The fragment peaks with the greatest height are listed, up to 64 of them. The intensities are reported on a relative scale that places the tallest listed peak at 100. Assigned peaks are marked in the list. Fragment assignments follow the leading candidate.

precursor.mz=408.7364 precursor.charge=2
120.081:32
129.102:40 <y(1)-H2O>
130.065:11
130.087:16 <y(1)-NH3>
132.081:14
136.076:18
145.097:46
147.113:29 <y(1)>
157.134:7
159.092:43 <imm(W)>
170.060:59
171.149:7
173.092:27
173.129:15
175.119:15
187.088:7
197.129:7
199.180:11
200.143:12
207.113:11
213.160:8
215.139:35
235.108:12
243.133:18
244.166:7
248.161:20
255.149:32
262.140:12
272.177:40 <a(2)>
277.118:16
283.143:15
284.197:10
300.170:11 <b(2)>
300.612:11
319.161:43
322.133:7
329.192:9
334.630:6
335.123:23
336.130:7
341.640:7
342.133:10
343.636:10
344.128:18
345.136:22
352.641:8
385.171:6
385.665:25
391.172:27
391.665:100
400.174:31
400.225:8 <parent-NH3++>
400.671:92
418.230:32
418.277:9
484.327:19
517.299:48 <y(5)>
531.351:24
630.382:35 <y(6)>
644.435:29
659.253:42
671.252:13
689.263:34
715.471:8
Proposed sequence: WLADALK (prob. 50%)

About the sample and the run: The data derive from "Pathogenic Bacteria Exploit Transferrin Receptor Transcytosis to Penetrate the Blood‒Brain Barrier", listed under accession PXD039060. Organism(s): Homo sapiens. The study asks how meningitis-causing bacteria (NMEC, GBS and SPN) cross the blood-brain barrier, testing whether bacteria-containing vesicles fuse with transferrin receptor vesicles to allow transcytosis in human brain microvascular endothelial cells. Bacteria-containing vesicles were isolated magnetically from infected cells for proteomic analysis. Sample conditions: strain: HBMEC (human brain microvascular endothelial cells). The protease used was trypsin. Data were collected with HCD fragmentation on Q Exactive HF.